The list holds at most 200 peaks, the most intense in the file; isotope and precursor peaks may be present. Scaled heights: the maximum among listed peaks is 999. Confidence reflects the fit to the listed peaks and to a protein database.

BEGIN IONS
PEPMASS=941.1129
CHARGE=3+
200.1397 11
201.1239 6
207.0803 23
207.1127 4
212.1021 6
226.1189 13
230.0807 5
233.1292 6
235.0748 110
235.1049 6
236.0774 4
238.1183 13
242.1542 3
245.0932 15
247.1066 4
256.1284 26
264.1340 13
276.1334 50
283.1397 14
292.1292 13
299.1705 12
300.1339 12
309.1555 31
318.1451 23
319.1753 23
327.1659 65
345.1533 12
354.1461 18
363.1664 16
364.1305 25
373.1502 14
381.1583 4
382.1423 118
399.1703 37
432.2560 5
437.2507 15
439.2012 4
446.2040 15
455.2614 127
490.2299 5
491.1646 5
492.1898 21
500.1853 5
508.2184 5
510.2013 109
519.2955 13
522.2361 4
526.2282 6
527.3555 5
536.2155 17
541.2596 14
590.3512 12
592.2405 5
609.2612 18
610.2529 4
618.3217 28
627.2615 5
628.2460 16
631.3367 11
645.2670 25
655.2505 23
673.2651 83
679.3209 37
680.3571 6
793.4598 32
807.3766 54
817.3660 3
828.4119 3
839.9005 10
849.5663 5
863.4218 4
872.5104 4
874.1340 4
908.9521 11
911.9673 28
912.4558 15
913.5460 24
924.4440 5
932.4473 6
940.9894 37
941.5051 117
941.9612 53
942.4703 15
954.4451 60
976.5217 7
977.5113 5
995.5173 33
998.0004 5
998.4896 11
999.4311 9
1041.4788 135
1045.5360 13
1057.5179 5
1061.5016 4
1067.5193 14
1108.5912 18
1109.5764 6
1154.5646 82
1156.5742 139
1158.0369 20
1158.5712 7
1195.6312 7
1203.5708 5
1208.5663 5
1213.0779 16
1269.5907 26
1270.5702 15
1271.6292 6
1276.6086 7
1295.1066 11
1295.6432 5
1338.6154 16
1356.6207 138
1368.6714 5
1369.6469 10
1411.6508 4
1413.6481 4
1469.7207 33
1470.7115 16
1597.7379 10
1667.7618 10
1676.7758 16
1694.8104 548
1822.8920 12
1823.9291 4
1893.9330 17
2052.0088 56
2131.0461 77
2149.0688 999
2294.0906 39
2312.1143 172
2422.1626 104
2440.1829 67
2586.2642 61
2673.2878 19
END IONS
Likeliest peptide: M(ox)SFQYPGTAKPQISDISFQC(cam)SLGSR
Confidence in the match: 99%
Molecular formula: C122H189N33O40S2; Calculated mass: 2820.3211 Da; Precursor error: -1.5 ppm; Bond coverage: 21 of 24; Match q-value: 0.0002; Source protein: Elongation factor 3 (SMACR_03040, A0A8S8ZNZ7); Position in protein: 684-708; Protein's organism: Sordaria macrospora; Neutral mass: 2820.317 Da; Order not fixed by the main ion series: M1-S2, G23-R25
Fragment ions: 200.1397 = internal AK, 201.1239 = internal IS, 207.0803 = a2, 226.1189 = internal PQ, 235.0748 = b2, 236.0774 = b2 isotope, 238.1183 = internal PGT-H2O, 256.1284 = internal PGT, 264.1340 = internal QY-CO, 276.1334 = internal FQ, 292.1292 = internal QY, 318.1451 = b3-CH4SO, 319.1753 = y3, 327.1659 = internal PGTA, 345.1533 = internal SFQ-H2O, 354.1461 = a3, 363.1664 = internal SFQ, 364.1305 = b3-H2O, 382.1423 = b3, 432.2560 = y4, 446.2040 = b4-CH4SO, 455.2614 = internal PGTAK, 492.1898 = b4-H2O, 510.2013 = b4, 519.2955 = y5, 526.2282 = internal SFQY, 541.2596 = internal PQISD, 645.2670 = a5, 655.2505 = b5-H2O, 673.2651 = b5, 679.3209 = y6, 807.3766 = y7, 911.9673 = y16++, 954.4451 = y8, 998.0004 = y18++, 999.4311 = b9, 1041.4788 = y9, 1154.5646 = y10, 1156.5742 = y21++, 1269.5907 = y11, 1338.6154 = y12-H2O, 1356.6207 = y12, 1469.7207 = y13, 1470.7115 = y13 isotope, 1597.7379 = y14, 1667.7618 = b15, 1676.7758 = y15-H2O, 1694.8104 = y15, 1822.8920 = y16, 1893.9330 = y17, 2052.0088 = y19, 2131.0461 = y20-H2O, 2149.0688 = y20, 2294.0906 = y21-H2O, 2312.1143 = y21, 2422.1626 = y22-H2O, 2440.1829 = y22

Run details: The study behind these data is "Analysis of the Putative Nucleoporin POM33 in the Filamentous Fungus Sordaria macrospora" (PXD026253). Origin (species): Sordaria macrospora. Protein digestion was performed with trypsin. MS used: Q Exactive HF. The software merged each recognised isotope cluster into one peak at charge 1.